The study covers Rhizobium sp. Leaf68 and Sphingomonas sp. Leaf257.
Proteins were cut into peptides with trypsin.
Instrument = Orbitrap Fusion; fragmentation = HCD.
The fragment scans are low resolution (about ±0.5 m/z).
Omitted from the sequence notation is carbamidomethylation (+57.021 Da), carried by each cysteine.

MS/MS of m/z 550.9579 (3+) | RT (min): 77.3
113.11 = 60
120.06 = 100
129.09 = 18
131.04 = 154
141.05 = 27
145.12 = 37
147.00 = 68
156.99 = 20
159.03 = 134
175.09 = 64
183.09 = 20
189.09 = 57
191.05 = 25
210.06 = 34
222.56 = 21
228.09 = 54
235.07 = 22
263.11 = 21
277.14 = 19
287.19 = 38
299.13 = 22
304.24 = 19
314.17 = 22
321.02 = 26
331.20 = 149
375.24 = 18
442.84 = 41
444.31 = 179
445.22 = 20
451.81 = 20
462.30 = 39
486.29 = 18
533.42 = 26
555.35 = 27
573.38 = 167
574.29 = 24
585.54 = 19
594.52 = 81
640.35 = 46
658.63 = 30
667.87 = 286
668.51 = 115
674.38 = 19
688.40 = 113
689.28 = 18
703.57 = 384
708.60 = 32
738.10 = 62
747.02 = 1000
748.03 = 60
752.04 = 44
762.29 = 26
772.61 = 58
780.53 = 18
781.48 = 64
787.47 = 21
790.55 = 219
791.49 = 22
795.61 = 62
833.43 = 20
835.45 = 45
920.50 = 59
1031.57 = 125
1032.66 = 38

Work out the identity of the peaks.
[(175.09, "y1"), (331.20, "y3"), (444.31, "y4"), (573.38, "y5"), (287.19, "y5²⁺"), (688.40, "y6"), (835.45, "y7"), (1031.57, "y9"), (594.52, "y10²⁺"), (667.87, "y11²⁺"), (703.57, "y12²⁺"), (747.02, "y13²⁺"), (790.55, "y14²⁺"), (159.03, "b2"), (314.17, "y3-NH3"), (555.35, "y5-H2O"), (141.05, "b2-H2O"), (228.09, "b3-H2O"), (299.13, "b4-H2O"), (131.04, "a2"), (120.06, "F immonium"), (445.22, "y4 M+1"), (574.29, "y5 M+1"), (689.28, "y6 M+1"), (1032.66, "y9 M+1")]

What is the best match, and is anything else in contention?
ASSAFRPVFDELGVR (0.99)